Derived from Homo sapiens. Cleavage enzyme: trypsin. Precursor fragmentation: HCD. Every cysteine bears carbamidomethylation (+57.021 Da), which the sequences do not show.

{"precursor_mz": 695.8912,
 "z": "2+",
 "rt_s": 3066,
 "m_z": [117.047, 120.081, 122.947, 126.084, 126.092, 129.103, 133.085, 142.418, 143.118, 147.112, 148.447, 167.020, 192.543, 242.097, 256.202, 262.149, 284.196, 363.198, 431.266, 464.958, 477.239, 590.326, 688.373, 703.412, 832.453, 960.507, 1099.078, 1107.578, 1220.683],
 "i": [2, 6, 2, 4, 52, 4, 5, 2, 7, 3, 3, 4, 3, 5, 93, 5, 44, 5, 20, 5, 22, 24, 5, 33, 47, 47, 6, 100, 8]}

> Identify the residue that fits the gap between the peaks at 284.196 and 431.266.
Difference 147.070, in line with phenylalanine (F) (residue mass 147.068).

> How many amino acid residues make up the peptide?
Its length is 11 residues.

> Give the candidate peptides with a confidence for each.
[+42.0106]-KLFQEILNTSR, very likely

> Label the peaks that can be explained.
| m/z | ion |
|---|---|
| 262.149 | y2 |
| 363.198 | y3 |
| 477.239 | y4 |
| 590.326 | y5 |
| 703.412 | y6 |
| 832.453 | y7 |
| 960.507 | y8 |
| 1107.578 | y9 |
| 1220.683 | y10 |
| 284.196 | b2 |
| 431.266 | b3 |
| 688.373 | b5 |
| 143.118 | a1 |
| 256.202 | a2 |
| 120.081 | imm(F) |

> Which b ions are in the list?
b2, b3 and b5.

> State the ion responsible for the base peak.
The peak at m/z 1107.578 comes from y9, that is, the last 9 residues (FQEILNTSR), charge 1+.

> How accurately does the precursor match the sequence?
Taking 695.8881 as the calculated m/z, the error equals +4.5 ppm.

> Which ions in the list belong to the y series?
y2, y3, y4, y5, y6, y7, y8, y9 and y10.